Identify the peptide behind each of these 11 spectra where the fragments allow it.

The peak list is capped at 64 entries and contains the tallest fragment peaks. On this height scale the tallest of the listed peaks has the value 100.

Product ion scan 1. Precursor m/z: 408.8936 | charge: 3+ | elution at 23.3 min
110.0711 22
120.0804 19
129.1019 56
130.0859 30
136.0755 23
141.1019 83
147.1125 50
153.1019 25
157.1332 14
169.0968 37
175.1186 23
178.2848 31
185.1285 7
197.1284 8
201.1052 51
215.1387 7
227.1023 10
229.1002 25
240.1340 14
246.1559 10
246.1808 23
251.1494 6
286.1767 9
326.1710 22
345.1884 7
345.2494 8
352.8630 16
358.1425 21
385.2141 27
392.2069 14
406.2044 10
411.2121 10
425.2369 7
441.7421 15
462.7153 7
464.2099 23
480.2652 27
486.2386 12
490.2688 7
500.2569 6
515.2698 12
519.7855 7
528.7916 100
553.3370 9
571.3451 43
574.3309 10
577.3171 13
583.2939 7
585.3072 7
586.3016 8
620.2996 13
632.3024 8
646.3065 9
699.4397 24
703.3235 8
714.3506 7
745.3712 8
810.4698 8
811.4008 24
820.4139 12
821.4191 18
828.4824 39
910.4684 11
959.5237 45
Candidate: APPMEKPEVVK [firm]
Molecular formula: C55H93N13O16S | Theoretical neutral mass: 1223.6584 Da | Protein match: Small ribosomal subunit protein uS19 (RPS15, P62841) | Organism: Homo sapiens
Fragment annotation: 528.79 [y9^2+]; 141.10 [a2]; 129.10 [y1-H2O]; 201.11 [internal PM-CO]; 147.11 [y1]; 959.52 [y8]; 571.35 [y5]; 828.48 [y7]; 169.10 [b2]; 130.09 [y1-NH3]; 480.27 [y8^2+]; 385.21 [y10^3+]; 229.10 [internal PM]; 699.44 [y6]; 246.18 [y2]; 326.17 [internal PEV]; 358.14 [internal PME]; 352.86 [y9^3+]; 577.32 [y10^2+]; 486.24 [internal PMEK]; 227.10 [internal PE]; 286.18 [y5^2+]; 553.34 [y5-H2O]; 345.25 [y3]; 810.47 [y7-H2O]; 425.24 [internal PEVV]; 583.29 [internal PPMEK]; 519.79 [y9-H2O^2+]

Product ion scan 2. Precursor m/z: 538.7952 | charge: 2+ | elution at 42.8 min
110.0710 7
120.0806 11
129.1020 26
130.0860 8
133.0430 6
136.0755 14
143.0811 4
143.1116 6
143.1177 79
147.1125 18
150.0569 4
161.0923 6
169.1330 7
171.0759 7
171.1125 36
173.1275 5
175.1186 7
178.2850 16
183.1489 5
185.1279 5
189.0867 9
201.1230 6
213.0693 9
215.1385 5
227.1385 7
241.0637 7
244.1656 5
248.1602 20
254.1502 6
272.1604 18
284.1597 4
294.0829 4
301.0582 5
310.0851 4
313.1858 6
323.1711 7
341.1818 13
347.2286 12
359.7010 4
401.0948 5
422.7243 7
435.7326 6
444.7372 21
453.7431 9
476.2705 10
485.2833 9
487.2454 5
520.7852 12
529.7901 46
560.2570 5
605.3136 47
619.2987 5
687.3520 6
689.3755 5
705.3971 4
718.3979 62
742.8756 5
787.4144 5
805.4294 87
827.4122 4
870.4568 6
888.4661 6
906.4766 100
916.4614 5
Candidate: GLTSIEEVTK [firm]
Molecular formula: C46H81N11O18 | Theoretical neutral mass: 1075.5761 Da | Protein match: Plectin (PLEC, Q15149) | Organism: Homo sapiens
Fragment annotation: 906.48 [y8]; 805.43 [y7]; 143.12 [a2]; 718.40 [y6]; 605.31 [y5]; 529.79 [parent-H2O^2+]; 171.11 [b2]; 129.10 [y1-H2O]; 444.74 [y8-H2O^2+]; 248.16 [y2]; 147.11 [y1]; 272.16 [b3]; 341.18 [b4-H2O]; 347.23 [y3]; 476.27 [y4]; 453.74 [y8^2+]; 189.09 [internal TS]; 130.09 [y1-NH3]; 171.08 [internal TS-H2O]; 201.12 [internal SI]; 888.47 [y8-H2O]; 161.09 [internal TS-CO]; 254.15 [b3-H2O]; 244.17 [a3]; 787.41 [y7-H2O]; 173.13 [internal SI-CO]; 215.14 [internal LT]; 359.70 [y6^2+]

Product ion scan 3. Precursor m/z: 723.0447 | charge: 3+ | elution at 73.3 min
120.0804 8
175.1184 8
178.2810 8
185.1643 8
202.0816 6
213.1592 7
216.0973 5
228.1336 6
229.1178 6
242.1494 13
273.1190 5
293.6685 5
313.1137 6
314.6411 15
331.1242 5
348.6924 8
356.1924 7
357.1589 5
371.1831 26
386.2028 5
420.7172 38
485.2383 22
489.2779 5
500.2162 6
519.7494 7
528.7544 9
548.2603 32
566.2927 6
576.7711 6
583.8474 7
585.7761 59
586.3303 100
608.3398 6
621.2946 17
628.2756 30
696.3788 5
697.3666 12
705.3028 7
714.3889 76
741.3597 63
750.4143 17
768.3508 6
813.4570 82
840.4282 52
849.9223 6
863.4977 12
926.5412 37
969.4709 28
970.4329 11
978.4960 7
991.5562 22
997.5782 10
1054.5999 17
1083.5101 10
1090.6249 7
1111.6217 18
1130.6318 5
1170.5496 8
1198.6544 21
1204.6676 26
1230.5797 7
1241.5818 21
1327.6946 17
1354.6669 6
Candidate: not identified

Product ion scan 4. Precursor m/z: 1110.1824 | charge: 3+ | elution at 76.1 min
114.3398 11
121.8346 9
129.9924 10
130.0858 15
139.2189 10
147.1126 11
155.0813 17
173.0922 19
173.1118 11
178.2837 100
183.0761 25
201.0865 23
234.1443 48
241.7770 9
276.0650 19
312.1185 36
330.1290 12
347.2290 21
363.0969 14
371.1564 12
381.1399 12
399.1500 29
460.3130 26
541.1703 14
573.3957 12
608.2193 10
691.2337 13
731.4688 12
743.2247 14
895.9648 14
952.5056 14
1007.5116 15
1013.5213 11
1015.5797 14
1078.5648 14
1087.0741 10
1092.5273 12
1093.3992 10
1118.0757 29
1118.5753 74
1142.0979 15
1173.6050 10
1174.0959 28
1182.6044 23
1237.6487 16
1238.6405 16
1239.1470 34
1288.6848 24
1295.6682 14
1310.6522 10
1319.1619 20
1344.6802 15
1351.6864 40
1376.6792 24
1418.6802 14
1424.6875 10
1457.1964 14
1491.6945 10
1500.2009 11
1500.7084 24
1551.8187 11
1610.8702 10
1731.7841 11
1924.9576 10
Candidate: EAESC[Carbamidomethyl]DC[Carbamidomethyl]LQGFQ[Deamidated]LTHSLGGGTGSGM[Oxidation]GTLLISK [speculative] / EAESC[Carbamidomethyl]DC[Carbamidomethyl]LQGFQ[Deamidated]LTHSLGGGTGSGM[Oxidation]GTLLLSK [speculative] / EAESC[Carbamidomethyl]DC[Carbamidomethyl]LQ[Deamidated]GFQLTHSLGGGTGSGM[Oxidation]GTLLISK [speculative]
Fragment annotation (best match): 1118.58 [y23^2+]; 234.14 [y2]; 1351.69 [y15]; 312.12 [b3-H2O]; 1239.15 [y25^2+]; 399.15 [b4-H2O]; 1174.10 [y24-NH3^2+]; 460.31 [y4]; 183.08 [b2-H2O]; 1500.71 [y29^2+ iso1]; 1376.68 [y27^2+]; 1182.60 [y24^2+]; 201.09 [b2]; 347.23 [y3]; 1319.16 [y26^2+]; 173.09 [a2]; 276.07 [internal C[Carbamidomethyl]D]; 1237.65 [y13]; 130.09 [y1-NH3]; 1007.51 [y21-H2O^2+]; 363.10 [internal SC[Carbamidomethyl]D]; 1015.58 [y11-CH4SO]; 731.47 [y7]; 573.40 [y5]; 330.13 [b3]; 1500.20 [y29^2+]; 147.11 [y1]; 1551.82 [y17]; 1173.61 [y24-H2O^2+]; 1093.40 [b9]; 1491.69 [y29-NH3^2+]; 1310.65 [y26-NH3^2+]

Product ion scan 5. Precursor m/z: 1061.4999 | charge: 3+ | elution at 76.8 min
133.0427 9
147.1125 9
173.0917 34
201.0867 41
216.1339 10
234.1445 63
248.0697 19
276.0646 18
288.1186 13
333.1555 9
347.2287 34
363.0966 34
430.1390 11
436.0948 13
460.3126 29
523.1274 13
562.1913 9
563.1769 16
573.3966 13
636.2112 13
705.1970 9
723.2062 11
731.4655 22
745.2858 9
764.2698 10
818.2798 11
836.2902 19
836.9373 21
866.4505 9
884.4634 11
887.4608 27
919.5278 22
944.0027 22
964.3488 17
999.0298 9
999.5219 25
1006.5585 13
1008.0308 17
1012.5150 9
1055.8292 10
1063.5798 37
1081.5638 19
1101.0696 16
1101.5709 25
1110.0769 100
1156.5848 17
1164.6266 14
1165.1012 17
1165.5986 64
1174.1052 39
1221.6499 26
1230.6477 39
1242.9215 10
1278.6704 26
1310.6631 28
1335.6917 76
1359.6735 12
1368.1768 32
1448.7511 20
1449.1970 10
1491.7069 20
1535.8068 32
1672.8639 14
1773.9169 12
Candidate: AESC[Carbamidomethyl]DC[Carbamidomethyl]LQGFQLTHSLGGGTGSGMGTLLISK [tentative] / AESC[Carbamidomethyl]DC[Carbamidomethyl]LQGFQLTHSLGGGTGSGMGTLLLSK [tentative]
The sequence fits with Ile and with Leu.
Fragment annotation (best match): 1110.08 [y23^2+]; 1335.69 [y15]; 1165.60 [y24-NH3^2+]; 234.14 [y2]; 201.09 [b2]; 1174.11 [y24^2+]; 1230.65 [y25^2+]; 1063.58 [y11]; 173.09 [a2]; 347.23 [y3]; 363.10 [internal SC[Carbamidomethyl]D]; 1368.18 [y27^2+]; 1535.81 [y17]; 460.31 [y4]; 1310.66 [y26^2+]; 887.46 [y19^2+]; 1278.67 [y14]; 1221.65 [y13]; 999.52 [y21-NH3^2+]; 1101.57 [y23-NH3^2+]; 919.53 [y9]; 731.47 [y7]; 944.00 [y20^2+]; 836.94 [y18^2+]; 1491.71 [y29^2+]; 248.07 [internal SC[Carbamidomethyl]]; 836.29 [b7]; 1081.56 [y22^2+]; 276.06 [internal C[Carbamidomethyl]D]; 964.35 [b8]; 1165.10 [y24-H2O^2+]; 1008.03 [y21^2+]; 563.18 [b5]; 1101.07 [y23-H2O^2+]; 1672.86 [y18]; 1164.63 [y12]; 523.13 [internal SC[Carbamidomethyl]DC[Carbamidomethyl]]; 573.40 [y5]; 288.12 [b3]; 436.09 [internal C[Carbamidomethyl]DC[Carbamidomethyl]]; 1006.56 [y10]; 1359.67 [y27-NH3^2+]; 1773.92 [y19]; 723.21 [b6]; 818.28 [b7-H2O]; 430.14 [b4-H2O]; 1055.83 [parent-NH3^3+]; 216.13 [y2-H2O]; 705.20 [b6-H2O]; 333.16 [internal QGF]; 147.11 [y1]; 133.04 [immonium C(cam)]; 999.03 [y21-H2O^2+]

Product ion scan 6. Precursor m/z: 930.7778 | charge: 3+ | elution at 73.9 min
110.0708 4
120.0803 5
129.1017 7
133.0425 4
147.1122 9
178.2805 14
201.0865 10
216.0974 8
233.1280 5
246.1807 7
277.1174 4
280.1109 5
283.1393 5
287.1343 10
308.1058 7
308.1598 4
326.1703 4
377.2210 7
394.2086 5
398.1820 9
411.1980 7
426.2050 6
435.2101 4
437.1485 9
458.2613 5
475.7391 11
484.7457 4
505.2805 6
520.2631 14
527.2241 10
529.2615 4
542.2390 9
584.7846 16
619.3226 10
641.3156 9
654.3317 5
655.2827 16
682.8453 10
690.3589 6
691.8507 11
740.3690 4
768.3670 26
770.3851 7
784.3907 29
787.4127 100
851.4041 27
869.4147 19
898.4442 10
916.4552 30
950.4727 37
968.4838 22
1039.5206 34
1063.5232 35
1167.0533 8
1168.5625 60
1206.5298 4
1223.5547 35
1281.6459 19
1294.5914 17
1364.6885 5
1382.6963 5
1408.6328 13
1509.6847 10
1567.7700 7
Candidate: [Delta:H(2)C(2)]-AYHEQLTVAEITNAC[Carbamidomethyl]FEPANQMVK [tentative]
Fragment annotation: 787.41 [y7]; 1168.56 [b10]; 950.47 [b8-H2O]; 1223.55 [y10]; 1063.52 [y9]; 1039.52 [b9]; 916.46 [y8]; 784.39 [b14^2+]; 851.40 [b7-H2O]; 768.37 [b6]; 968.48 [b8]; 1281.65 [b11]; 869.41 [b7]; 1294.59 [y11]; 584.78 [b10^2+]; 655.28 [b5]; 520.26 [b9^2+]; 1408.63 [y12]; 691.85 [b12^2+]; 475.74 [b8-H2O^2+]; 898.44 [y8-H2O]; 201.09 [internal AE]; 1509.68 [y13]; 682.85 [b12-H2O^2+]; 619.32 [y5]; 527.22 [b4]; 287.13 [internal TNA]; 147.11 [y1]; 542.24 [internal PANQM]; 398.18 [b3]; 437.15 [internal C[Carbamidomethyl]FE]; 216.10 [internal TN]; 411.20 [internal PANQ]; 770.39 [y7-NH3]; 1567.77 [b14]; 246.18 [y2]; 308.11 [internal C[Carbamidomethyl]F]; 377.22 [y3]; 129.10 [y1-H2O]; 426.21 [b7-H2O^2+]; 505.28 [y4]; 690.36 [y6]; 394.21 [y7^2+]; 233.13 [a2]; 283.14 [internal PAN]; 280.11 [internal C[Carbamidomethyl]F-CO]; 1382.70 [b12]; 1364.69 [b12-H2O]; 120.08 [immonium F]; 277.12 [internal FE]; 435.21 [b7^2+]; 484.75 [b8^2+]; 1206.53 [y10-NH3]; 740.37 [a6]; 110.07 [immonium H]; 133.04 [immonium C(cam)]

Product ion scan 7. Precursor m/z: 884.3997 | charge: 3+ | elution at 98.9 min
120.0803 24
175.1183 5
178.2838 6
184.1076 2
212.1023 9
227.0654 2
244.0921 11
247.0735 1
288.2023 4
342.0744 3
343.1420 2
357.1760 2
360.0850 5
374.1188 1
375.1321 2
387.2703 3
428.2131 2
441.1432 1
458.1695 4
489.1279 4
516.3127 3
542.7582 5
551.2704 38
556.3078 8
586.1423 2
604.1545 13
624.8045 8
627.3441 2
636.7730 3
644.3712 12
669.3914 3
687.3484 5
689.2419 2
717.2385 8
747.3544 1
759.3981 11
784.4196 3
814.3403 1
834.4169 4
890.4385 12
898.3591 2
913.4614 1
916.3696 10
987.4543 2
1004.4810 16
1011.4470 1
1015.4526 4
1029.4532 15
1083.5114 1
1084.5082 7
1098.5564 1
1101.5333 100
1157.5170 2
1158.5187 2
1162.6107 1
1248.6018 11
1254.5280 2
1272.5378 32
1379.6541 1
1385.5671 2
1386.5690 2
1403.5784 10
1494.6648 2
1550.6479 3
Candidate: C[Pyro-carbamidomethyl]SEEDLKAIQDMFPNMDQEVIR [fair]
Fragment annotation: 1101.53 [y9]; 551.27 [y9^2+]; 1272.54 [b11]; 120.08 [immonium F]; 1004.48 [y8]; 1029.45 [b9]; 604.15 [b5]; 890.44 [y7]; 644.37 [y5]; 759.40 [y6]; 1248.60 [y10]; 244.09 [internal QD]; 916.37 [b8]; 1403.58 [b12]; 212.10 [internal PN]; 624.80 [y10^2+]; 717.24 [b6]; 1084.51 [y9-NH3]; 175.12 [y1]; 542.76 [y9-NH3^2+]; 360.09 [b3]; 288.20 [y2]; 458.17 [internal PNMD]; 489.13 [b4]; 516.31 [y4]; 1550.65 [b13]; 636.77 [b11^2+]; 342.07 [b3-H2O]; 387.27 [y3]; 1386.57 [b12-H2O iso1]; 1494.66 [y12]; 898.36 [b8-H2O]; 357.18 [internal IQD]; 343.14 [internal PNM]; 428.21 [internal AIQD]; 987.45 [y8-NH3]; 375.13 [internal QDM]; 1158.52 [b10 iso1]; 1157.52 [b10]; 1254.53 [b11-H2O]; 184.11 [internal PN-CO]; 1385.57 [b12-H2O]; 627.34 [y5-NH3]; 586.14 [b5-H2O]; 689.24 [a6]; 247.07 [internal DM]; 374.12 [internal EED]; 1379.65 [y11]; 1011.45 [b9-H2O]

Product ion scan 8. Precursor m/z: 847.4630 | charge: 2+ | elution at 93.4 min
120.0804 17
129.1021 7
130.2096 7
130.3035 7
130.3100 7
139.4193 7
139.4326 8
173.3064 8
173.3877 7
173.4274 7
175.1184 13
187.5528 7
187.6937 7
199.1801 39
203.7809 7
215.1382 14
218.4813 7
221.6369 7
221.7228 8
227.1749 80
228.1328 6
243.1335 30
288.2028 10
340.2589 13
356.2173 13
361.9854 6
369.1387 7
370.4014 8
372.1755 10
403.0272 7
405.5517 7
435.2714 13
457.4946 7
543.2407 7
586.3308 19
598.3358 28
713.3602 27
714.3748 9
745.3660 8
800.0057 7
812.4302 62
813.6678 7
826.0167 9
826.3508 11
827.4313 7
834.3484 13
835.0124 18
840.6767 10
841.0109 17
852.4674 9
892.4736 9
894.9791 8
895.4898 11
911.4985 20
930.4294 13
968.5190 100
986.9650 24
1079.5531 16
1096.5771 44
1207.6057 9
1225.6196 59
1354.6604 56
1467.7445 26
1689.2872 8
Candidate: LLLEEQGVVDYFLR [firm]
Molecular formula: C79H124N18O23 | Theoretical neutral mass: 1692.9087 Da | Protein match: CTP synthase 1 (CTPS1, P17812) | Organism: Homo sapiens
Fragment annotation: 968.52 [y8]; 227.17 [b2]; 812.43 [y6]; 1225.62 [y10]; 1354.66 [y11]; 1096.58 [b10]; 199.18 [a2]; 243.13 [internal LE]; 713.36 [y5]; 1467.74 [y12]; 911.50 [y7]; 120.08 [immonium F]; 1079.55 [b10-NH3]; 215.14 [internal LE-CO]; 175.12 [y1]; 356.22 [internal LLE]; 340.26 [b3]; 435.27 [y3]; 372.18 [internal LEE]; 288.20 [y2]; 1207.61 [y10-H2O]

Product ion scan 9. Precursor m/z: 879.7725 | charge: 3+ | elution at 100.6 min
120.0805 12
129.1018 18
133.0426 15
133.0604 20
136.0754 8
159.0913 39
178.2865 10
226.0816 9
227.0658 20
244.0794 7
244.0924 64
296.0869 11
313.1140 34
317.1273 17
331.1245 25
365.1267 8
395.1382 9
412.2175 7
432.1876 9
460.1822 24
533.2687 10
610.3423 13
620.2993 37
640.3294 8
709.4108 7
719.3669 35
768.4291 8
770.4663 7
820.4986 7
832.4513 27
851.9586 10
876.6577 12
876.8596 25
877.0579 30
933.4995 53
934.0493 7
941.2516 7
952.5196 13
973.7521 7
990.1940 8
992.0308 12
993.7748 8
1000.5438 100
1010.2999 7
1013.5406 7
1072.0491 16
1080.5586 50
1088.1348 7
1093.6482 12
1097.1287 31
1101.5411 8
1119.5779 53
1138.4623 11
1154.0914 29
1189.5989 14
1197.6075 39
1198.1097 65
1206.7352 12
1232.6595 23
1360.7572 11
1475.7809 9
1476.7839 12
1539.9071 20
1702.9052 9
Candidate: N[Deamidated]QSFC[Carbamidomethyl]PTVNLDKLWTLVSEQTR [fair] / NQ[Deamidated]SFC[Carbamidomethyl]PTVNLDKLWTLVSEQTR [speculative]
Localization is not certain.
Protein match: Large ribosomal subunit protein uL15 (RPL27A, P46776) | Organism: Homo sapiens
Fragment annotation (best match): 1000.54 [y17^2+]; 1198.11 [y20^2+ iso1]; 244.09 [b2]; 933.50 [y8]; 1119.58 [y9]; 1080.56 [y18^2+]; 159.09 [immonium W]; 1197.61 [y20^2+]; 620.30 [y5]; 719.37 [y6]; 313.11 [b3-H2O]; 1154.09 [y19^2+]; 832.45 [y7]; 331.12 [b3]; 460.18 [b4-H2O]; 1232.66 [y10]; 227.07 [b2-NH3]; 1072.05 [y18-NH3^2+]; 133.04 [immonium C(cam)]; 1476.78 [y12 iso1]; 992.03 [y17-NH3^2+]; 120.08 [immonium F]; 1360.76 [y11]; 533.27 [y4]; 851.96 [y14^2+]; 1475.78 [y12]; 226.08 [b2-H2O]; 395.14 [internal SFC[Carbamidomethyl]]; 1702.91 [y14]; 640.33 [internal PTVNLD]; 412.22 [internal PTVN]

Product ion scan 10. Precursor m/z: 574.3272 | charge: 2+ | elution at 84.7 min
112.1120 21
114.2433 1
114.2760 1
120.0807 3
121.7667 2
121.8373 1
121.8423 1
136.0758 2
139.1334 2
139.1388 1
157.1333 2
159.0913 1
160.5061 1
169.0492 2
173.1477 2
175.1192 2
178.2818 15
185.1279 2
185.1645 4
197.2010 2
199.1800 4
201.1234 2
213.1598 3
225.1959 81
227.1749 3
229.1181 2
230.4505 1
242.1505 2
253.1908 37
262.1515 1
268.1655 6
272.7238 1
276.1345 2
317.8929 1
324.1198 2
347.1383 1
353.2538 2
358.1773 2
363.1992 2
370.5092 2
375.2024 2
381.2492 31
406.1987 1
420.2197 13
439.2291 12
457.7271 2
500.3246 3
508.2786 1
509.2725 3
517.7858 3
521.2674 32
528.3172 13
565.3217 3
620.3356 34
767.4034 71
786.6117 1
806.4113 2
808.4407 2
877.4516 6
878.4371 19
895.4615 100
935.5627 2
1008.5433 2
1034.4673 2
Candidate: [Delta:H(2)C(2)]-LLQFVTGTSR [good]
Theoretical neutral mass: 1146.6397 Da
Fragment annotation: 895.46 [y8]; 225.20 [a2]; 767.40 [y7]; 253.19 [b2]; 620.34 [y6]; 521.27 [y5]; 381.25 [b3]; 112.11 [a1]; 878.44 [y8-NH3]; 420.22 [y4]; 528.32 [b4]; 439.23 [y8-H2O^2+]; 877.45 [y8-H2O]; 120.08 [immonium F]; 500.32 [a4]; 565.32 [parent-H2O^2+]; 201.12 [internal VT]; 353.25 [a3]; 276.13 [internal QF]; 1008.54 [y9]; 375.20 [y7-H2O^2+]; 363.20 [y3]; 175.12 [y1]; 242.15 [internal LQ]; 262.15 [y2]

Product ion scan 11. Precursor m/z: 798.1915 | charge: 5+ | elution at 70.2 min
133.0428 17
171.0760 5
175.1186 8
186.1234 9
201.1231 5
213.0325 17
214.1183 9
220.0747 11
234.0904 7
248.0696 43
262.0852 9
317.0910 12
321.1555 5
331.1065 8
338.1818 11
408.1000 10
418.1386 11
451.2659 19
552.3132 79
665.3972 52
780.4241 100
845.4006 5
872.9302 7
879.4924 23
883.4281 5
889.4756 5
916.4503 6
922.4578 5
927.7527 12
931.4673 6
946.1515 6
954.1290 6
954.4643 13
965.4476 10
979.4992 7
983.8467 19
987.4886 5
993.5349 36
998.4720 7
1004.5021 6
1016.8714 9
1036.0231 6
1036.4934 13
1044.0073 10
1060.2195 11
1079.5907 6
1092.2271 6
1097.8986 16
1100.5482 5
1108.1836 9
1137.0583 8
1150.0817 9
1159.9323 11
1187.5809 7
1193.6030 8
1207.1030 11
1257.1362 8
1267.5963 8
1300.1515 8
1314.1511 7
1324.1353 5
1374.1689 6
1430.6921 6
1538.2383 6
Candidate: SC[Carbamidomethyl]C[Carbamidomethyl]TSVNEVIC[Carbamidomethyl]HGIPDRRPLQEGDIVNVDITLYR as its M+1 isotope [fair] / SC[Carbamidomethyl]C[Carbamidomethyl]TSVN[Deamidated]EVIC[Carbamidomethyl]HGIPDRRPLQEGDIVNVDITLYR [speculative] / SC[Carbamidomethyl]C[Carbamidomethyl]TSVNEVIC[Carbamidomethyl]HGIPDRRPLQ[Deamidated]EGDIVNVDITLYR [speculative]
The 1 Da shift has two readings: isotope or deamidation.
Protein match: Methionine aminopeptidase 1 (METAP1, P53582) | Organism: Homo sapiens
Fragment annotation (best match): 780.42 [y6]; 552.31 [y4]; 665.40 [y5]; 248.07 [b2]; 993.53 [y8]; 879.49 [y7]; 451.27 [y3]; 983.85 [y25^3+]; 133.04 [immonium C(cam)]; 1097.90 [y28^3+]; 1036.49 [b27^3+]; 927.75 [b24^3+]; 338.18 [y2]; 220.07 [a2]; 1159.93 [y30^3+]; 965.45 [b25^3+]; 408.10 [b3]; 186.12 [internal VN-CO]; 1016.87 [y26^3+]; 262.09 [internal C[Carbamidomethyl]T]; 214.12 [internal VN]; 175.12 [y1]; 998.47 [b26^3+]; 234.09 [internal C[Carbamidomethyl]T-CO]; 946.15 [y24^3+]; 321.16 [y2-NH3]

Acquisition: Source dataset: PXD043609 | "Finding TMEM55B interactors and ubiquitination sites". Sample organism: Homo sapiens. Recorded for this sample: strain: U2OS; material: cells; genotype: overexpression of TMEM55B-GFP; extract: GFP immunoprecipitation, gel bands. Proteins were subjected to digestion with trypsin. Spectra were recorded on Orbitrap Fusion Lumos using HCD fragmentation.